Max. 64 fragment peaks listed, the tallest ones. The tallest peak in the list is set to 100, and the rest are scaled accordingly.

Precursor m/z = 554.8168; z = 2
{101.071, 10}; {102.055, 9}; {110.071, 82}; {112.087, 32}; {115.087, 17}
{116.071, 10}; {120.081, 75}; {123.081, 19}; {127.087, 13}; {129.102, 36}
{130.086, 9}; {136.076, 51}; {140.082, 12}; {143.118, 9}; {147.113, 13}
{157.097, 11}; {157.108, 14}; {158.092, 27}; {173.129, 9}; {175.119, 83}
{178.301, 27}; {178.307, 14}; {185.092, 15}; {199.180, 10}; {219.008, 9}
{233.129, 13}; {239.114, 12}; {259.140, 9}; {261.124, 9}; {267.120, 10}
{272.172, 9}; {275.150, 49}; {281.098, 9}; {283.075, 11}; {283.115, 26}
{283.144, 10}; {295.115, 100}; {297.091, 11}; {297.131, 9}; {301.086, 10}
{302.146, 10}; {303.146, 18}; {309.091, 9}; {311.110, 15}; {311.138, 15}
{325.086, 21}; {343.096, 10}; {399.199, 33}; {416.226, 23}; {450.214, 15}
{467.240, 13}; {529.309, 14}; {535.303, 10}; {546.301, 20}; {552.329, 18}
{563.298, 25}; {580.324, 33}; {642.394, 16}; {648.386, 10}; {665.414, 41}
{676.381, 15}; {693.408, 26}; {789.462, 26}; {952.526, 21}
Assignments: R-17 immonium 112.087; F immonium 120.081; Y immonium 136.076; y1-18 157.108; y1-17 158.092; y1 175.119; y3-17 302.146; b2-17 303.146; y4-17 399.199; y4 416.226; b3-17 450.214; b3 467.240; y5 529.309; precursor-17^2 546.301; a4 552.329; b4-17 563.298; b4 580.324; y6 642.394; a5 665.414; b5-17 676.381; b5 693.408; y7 789.462; y8 952.526
Potential peptides:
- RYFLLPSGR [secure]
Formula: C52H81N15O12
Monoisotopic mass: 1107.6189 Da
Share of listed intensity explained: 47%
Taxon: Scylla paramamosain

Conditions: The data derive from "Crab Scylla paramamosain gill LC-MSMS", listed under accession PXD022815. Sample organism: Scylla paramamosain. The protease here was trypsin. The peptide ions were fragmented by HCD; the mass spectrometer was Orbitrap Fusion Lumos.